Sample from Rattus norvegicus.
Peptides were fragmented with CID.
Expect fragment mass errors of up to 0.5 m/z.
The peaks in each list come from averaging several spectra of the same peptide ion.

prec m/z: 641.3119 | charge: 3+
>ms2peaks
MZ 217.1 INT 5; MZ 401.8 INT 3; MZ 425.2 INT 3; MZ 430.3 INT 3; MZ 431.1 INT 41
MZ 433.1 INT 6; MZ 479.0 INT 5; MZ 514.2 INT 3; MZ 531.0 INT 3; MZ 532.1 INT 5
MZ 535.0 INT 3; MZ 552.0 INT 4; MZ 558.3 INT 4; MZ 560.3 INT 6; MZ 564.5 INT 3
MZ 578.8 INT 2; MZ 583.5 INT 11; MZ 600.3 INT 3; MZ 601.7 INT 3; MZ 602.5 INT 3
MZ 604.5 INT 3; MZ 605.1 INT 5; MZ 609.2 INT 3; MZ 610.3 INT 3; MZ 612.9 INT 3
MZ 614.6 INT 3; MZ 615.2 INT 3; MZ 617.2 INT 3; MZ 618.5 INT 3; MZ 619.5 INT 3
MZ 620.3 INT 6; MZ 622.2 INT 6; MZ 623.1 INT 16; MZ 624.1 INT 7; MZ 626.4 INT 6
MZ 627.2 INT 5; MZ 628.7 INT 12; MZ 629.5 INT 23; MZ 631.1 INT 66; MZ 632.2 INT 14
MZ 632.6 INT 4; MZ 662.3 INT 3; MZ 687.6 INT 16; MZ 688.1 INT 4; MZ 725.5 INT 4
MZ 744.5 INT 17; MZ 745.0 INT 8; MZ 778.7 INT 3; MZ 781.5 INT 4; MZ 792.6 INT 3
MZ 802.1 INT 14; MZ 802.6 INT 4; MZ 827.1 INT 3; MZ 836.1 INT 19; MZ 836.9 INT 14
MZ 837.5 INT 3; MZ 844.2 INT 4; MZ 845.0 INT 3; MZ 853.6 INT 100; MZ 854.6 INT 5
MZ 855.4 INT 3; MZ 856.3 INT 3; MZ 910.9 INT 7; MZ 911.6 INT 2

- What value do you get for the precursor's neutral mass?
  1920.914 Da, where the mass equals 3 times (m/z − 1.00728).

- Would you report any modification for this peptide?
  No modifications to list.

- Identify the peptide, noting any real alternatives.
  TDCDNLPTFEIAKPTEK, 99%

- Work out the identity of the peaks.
  217.1: b2, 431.1: b8++, 602.5: y5, 631.1: y11++, 662.3: b6, 687.6: y12++, 744.5: y13++, 802.1: y14++, 853.6: y15++

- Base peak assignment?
  Peak m/z 853.6 -> y15++: the last 15 residues (CDNLPTFEIAKPTEK), charge 2+.

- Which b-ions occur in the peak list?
  b2, b6 and b8.

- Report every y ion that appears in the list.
  y5, y11, y12, y13, y14 and y15.

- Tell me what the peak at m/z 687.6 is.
  m/z 687.6 represents y12++, namely the last 12 residues (LPTFEIAKPTEK), charge 2+.